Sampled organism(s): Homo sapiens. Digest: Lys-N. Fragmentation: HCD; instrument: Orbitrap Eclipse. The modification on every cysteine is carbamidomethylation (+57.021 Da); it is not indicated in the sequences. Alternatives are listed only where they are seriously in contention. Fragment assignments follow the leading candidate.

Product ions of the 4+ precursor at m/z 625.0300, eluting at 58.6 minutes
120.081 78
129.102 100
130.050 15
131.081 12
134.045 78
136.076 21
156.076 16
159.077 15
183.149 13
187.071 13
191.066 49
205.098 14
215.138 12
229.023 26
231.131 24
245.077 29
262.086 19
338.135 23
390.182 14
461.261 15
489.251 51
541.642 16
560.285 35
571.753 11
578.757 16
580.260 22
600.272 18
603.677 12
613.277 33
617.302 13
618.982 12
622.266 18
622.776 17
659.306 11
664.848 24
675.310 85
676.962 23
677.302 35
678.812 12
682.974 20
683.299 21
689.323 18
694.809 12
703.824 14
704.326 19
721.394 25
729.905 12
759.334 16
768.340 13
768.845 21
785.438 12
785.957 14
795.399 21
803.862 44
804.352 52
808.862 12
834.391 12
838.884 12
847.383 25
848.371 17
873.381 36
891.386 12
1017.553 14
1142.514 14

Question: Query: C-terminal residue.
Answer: D, that is, aspartate.

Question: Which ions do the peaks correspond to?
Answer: [(134.045, "y1"), (191.066, "y2"), (338.135, "y3"), (689.323, "y6"), (1017.553, "y9"), (703.824, "y12^2"), (768.340, "y13^2"), (803.862, "y14^2"), (847.383, "y15^2"), (390.182, "b3"), (489.251, "b4"), (560.285, "b5"), (675.310, "b6"), (804.352, "b7"), (891.386, "b8"), (682.974, "b18^3"), (694.809, "y12-H2O^2"), (759.334, "y13-H2O^2"), (873.381, "b8-H2O"), (131.081, "int SA-CO"), (159.077, "int SA"), (187.071, "int AD"), (205.098, "int FG"), (215.138, "int TL"), (245.077, "int DE"), (262.086, "int TC"), (120.081, "immonium F"), (704.326, "y12^2 M+1"), (768.845, "y13^2 M+1")]

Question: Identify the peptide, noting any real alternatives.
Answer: KTCVADESAENCDKSLHTLFGD (0.99)

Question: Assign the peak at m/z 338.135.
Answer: At m/z 338.135: y3, corresponding to the last 3 residues (FGD), charge 1+.

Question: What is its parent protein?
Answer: Albumin (ALB, P02768), residues 75 to 96.

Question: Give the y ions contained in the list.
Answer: y1, y2, y3, y6, y9, y12, y13, y14 and y15.

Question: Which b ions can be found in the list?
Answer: b3, b4, b5, b6, b7, b8 and b18.